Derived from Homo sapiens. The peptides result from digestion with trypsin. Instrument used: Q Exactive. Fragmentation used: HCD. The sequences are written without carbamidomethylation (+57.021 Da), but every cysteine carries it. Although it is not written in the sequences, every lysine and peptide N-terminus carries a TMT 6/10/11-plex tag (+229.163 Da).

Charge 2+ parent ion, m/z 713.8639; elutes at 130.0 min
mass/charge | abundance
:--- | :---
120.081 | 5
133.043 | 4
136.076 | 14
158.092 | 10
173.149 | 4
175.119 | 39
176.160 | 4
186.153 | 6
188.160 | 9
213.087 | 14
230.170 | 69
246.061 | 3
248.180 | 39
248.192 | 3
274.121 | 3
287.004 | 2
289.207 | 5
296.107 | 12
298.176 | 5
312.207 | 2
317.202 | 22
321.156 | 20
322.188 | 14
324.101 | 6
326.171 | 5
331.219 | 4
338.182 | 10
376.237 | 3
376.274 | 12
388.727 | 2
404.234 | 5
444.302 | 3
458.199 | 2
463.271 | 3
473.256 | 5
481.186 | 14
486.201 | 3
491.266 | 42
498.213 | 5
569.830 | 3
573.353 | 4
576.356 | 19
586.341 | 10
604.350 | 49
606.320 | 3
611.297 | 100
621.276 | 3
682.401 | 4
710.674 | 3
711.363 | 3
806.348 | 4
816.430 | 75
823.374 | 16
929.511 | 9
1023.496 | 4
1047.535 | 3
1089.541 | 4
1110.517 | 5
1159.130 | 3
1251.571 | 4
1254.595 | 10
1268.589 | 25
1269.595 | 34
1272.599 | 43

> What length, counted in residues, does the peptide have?
10 residues in total.

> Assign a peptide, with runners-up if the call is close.
SSSLPDICYR
Conf.: very high

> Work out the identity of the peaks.
175.119 y1 | 338.182 y2 | 498.213 y3 | 611.297 y4 | 823.374 y6 | 1023.496 y8 | 1110.517 y9 | 317.202 b1 | 404.234 b2 | 491.266 b3 | 604.350 b4 | 816.430 b6 | 929.511 b7 | 1089.541 b8 | 158.092 y1-NH3 | 321.156 y2-NH3 | 481.186 y3-NH3 | 806.348 y6-NH3 | 473.256 b3-H2O | 586.341 b4-H2O | 289.207 a1 | 376.237 a2 | 463.271 a3 | 576.356 a4 | 213.087 PD internal | 274.121 IC internal | 296.107 CY-CO internal | 298.176 SLP internal | 324.101 CY internal | 326.171 LPD internal | 486.201 PDIC internal | 133.043 imm(C(cam)) | 136.076 imm(Y) | 230.170 intact tag

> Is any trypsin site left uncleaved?
Zero.

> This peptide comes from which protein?
CCHC-type zinc finger nucleic acid binding protein (CNBP, P62633), residues 47 to 56.

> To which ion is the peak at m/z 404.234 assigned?
The annotation at m/z 404.234 is b2, which stands for the first 2 residues (SS), charge 1+.